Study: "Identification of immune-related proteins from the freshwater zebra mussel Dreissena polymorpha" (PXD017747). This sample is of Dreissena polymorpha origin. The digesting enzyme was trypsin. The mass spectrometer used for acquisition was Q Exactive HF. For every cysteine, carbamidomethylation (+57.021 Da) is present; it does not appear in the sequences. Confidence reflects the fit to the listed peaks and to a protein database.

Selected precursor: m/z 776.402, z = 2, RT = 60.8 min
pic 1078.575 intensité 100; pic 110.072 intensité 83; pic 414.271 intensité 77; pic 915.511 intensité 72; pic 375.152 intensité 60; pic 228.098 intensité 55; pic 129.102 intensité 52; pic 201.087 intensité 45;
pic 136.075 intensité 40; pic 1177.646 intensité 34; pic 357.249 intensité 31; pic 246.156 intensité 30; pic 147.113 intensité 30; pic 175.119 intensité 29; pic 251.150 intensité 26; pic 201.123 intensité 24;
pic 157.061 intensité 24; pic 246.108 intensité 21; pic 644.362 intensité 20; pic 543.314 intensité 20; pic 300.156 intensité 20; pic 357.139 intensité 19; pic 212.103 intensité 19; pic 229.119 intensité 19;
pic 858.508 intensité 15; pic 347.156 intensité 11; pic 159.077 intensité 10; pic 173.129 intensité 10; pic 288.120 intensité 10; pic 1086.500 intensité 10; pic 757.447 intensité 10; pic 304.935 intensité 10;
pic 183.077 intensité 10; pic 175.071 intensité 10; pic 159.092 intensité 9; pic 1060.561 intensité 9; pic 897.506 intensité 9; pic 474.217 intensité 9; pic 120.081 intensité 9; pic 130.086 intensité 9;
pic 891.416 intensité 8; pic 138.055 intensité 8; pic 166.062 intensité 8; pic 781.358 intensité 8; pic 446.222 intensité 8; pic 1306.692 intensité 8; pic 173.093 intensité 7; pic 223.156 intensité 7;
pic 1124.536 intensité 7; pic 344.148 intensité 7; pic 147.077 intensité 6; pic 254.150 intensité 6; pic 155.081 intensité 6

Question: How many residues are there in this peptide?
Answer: The peptide has 15 residues.

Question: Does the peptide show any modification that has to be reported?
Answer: No, none.

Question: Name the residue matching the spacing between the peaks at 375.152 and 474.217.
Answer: The two peaks differ by 99.065; this matches valine (V), residue mass 99.068.

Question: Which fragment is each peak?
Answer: y1 +K at 147.11; y3 +PL at 357.25; y4 +G at 414.27; y5 +E at 543.31; y6 +T at 644.36; y7 +L at 757.45; y9 +GT at 915.51; y10 +Y at 1078.58; y11 +V at 1177.65; y12 +E at 1306.69; b2 +SS at 175.07; b3 +A at 246.11; b4 +E at 375.15; b5 +V at 474.22; y1-H2O at 129.10; y1-NH3 at 130.09; y9-H2O at 897.51; y10-H2O at 1060.56; b2-H2O at 157.06; b3-H2O at 228.10; b4-H2O at 357.14; a2 at 147.08; a4 at 347.16; a5 at 446.22; int(GP) at 155.08; int(SA) at 159.08; int(AE-CO) at 173.09; int(AE-H2O) at 183.08; int(AE) at 201.09; int(EV-CO) at 201.12; int(EV) at 229.12; int(SAE) at 288.12; int(AEV) at 300.16; Imm-Y at 136.08

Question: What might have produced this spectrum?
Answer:
  SSAEVYGTLTEGPLK, 99%

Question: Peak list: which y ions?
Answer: y1, y3, y4, y5, y6, y7, y9, y10, y11 and y12.

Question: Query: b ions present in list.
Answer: b2, b3, b4 and b5.